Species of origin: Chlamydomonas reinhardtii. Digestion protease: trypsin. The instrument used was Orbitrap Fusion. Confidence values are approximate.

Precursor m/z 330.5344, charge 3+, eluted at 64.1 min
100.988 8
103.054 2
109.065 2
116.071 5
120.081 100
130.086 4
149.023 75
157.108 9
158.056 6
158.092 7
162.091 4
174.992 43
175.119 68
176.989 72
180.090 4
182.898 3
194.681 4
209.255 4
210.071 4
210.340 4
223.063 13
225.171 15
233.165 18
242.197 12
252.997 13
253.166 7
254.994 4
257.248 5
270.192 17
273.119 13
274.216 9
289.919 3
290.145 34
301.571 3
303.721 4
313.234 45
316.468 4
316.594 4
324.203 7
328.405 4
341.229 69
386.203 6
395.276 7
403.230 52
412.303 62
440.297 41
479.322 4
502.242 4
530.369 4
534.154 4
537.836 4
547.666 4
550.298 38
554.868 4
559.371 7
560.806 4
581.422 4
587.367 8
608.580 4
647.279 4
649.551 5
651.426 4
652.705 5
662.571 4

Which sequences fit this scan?
RLAVFIDR (near certain, 99%)

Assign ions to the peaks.
Imm-F = 120.081, y1-H2O = 157.108, y1-NH3 = 158.092, y1 = 175.119, a2 = 242.197, b2-NH3 = 253.166, b2 = 270.192, y2-NH3 = 273.119, y2 = 290.145, a3 = 313.234, b3-NH3 = 324.203, b3 = 341.229, y3-NH3 = 386.203, y3 = 403.230, a4 = 412.303, b4 = 440.297, y4 = 550.298, a5 = 559.371, b5 = 587.367

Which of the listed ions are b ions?
b2, b3, b4 and b5.

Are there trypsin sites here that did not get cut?
1; cleavage was missed after R1.

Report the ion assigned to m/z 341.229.
m/z 341.229, ion b3, the first 3 residues (RLA), charge 1+.

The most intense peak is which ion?
The annotation at m/z 120.081 is Imm-F, which stands for the immonium ion of phenylalanine.